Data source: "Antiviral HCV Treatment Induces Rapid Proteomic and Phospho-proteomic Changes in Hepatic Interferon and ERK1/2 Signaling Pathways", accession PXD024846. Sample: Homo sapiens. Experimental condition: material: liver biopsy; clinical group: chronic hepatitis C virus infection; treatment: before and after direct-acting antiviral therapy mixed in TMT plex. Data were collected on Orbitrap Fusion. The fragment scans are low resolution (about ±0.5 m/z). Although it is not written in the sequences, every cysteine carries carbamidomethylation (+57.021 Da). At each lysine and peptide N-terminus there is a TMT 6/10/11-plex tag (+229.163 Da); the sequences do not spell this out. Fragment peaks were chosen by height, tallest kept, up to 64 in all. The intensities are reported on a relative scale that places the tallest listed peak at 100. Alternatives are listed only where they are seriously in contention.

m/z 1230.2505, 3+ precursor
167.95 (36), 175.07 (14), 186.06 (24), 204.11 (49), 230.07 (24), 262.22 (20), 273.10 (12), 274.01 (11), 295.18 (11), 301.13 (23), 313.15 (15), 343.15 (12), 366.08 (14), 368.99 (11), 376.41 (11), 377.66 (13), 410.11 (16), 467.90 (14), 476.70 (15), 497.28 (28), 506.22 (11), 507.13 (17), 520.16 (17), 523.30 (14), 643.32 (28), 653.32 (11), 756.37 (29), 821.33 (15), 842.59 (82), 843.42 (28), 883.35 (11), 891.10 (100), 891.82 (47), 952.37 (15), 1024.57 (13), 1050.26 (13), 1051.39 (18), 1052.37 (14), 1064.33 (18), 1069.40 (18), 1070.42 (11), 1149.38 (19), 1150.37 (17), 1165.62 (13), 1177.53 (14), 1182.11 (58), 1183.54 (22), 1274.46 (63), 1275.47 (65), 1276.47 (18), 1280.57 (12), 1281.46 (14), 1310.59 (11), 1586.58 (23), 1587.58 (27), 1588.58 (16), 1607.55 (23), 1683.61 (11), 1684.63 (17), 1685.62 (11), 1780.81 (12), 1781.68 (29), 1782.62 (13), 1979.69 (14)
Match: APVSS[Phospho]TESVIQSNTPTPPPSQPLNETAEEESR
Probability correct: 45%
Alternatives: APVS[Phospho]STESVIQSNTPTPPPSQPLNETAEEESR - 35%; APVSST[Phospho]ESVIQSNTPTPPPSQPLNETAEEESR - 15%
The site of the modification is ambiguous.
Protein match: Echinoderm microtubule-associated protein-like 4 (EML4, Q9HC35); Position in protein: 884-915; Species: Homo sapiens
Peak annotations for the first candidate: 175.07 (y1 +R), 520.16 (y4 +EES), 821.33 (y7 +TAE), 1064.33 (y9 +NE), 1177.53 (y10 +L), 1274.46 (y11 +P), 1586.58 (y14 +PSQ), 1683.61 (y15 +P), 842.59 (y15^2), 1780.81 (y16 +P), 891.10 (y16^2), 301.13 (b1 +A), 497.28 (b3 +PV), 1280.57 (b10), 1587.58 (y29-H2O^2), 653.32 (b5-H3PO4), 883.35 (b7-H3PO4), 1069.40 (b9-H3PO4), 1149.38 (b9-H2O), 1310.59 (b11-H3PO4), 273.10 (a1), 1051.39 (b19-H3PO4^2 or b8-NH3), 1070.42 (b9-H3PO4 iso1), 1150.37 (b9-H2O iso1)